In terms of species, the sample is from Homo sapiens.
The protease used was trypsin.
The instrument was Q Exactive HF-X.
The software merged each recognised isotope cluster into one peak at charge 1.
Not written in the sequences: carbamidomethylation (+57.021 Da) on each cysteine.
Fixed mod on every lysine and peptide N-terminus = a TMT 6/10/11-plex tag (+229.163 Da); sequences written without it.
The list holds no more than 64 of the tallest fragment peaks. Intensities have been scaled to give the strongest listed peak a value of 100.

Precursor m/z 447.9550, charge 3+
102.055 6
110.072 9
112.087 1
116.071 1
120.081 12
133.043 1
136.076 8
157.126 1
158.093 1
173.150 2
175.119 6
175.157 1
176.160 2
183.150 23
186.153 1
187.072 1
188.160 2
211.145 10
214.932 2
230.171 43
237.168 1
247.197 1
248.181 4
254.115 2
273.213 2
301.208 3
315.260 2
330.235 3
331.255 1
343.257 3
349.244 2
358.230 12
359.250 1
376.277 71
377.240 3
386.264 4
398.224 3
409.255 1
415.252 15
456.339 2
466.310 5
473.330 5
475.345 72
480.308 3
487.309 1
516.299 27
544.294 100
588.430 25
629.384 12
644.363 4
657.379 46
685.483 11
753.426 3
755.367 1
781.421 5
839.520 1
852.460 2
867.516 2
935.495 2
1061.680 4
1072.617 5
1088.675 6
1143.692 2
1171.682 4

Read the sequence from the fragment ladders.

A precursor at m/z 447.9550 with charge 3+ means a neutral mass of 1340.843 Da.

The y series is read from the C-terminus and starts from water plus a proton (19.018):
y1 376.277: +357.259 = K(+229.16)
y2 475.345: +99.068 = V
y3 588.430: +113.085 = L/I
y4 685.483: +97.053 = P
Whole peptide (MH+) minus the last y ion: 656.37 = an unresolved gap

b ladder as read from the N-terminus, with a proton (1.007) as the base:
b1 358.230: +357.223 = Q with the terminal +229.16
b2 415.252: +57.022 = G
b3 544.294: +129.042 = E
b4 657.379: +113.085 = L/I
b6 867.516: +210.137 = possibly L/I + P (order not shown)
Final b -> MH+ less water: 456.32 = possibly K(+229.16) + V (order not shown)

QGELPLVK matches; calculated mass 1340.843 Da. The ladders do not distinguish L from I.

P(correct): 99%
Fragment ions: 102.055 is immonium E; 183.150 is internal LP-CO; 187.072 is internal GE; 211.145 is internal LP; 230.171 is whole tag; 330.235 is a_1; 358.230 is b_1; 359.250 is y_1-NH3; 376.277 is y_1; 398.224 is b_2-NH3; 415.252 is b_2; 475.345 is y_2; 516.299 is a_3; 544.294 is b_3; 588.430 is y_3; 629.384 is a_4; 657.379 is b_4; 685.483 is y_4; 839.520 is a_6; 867.516 is b_6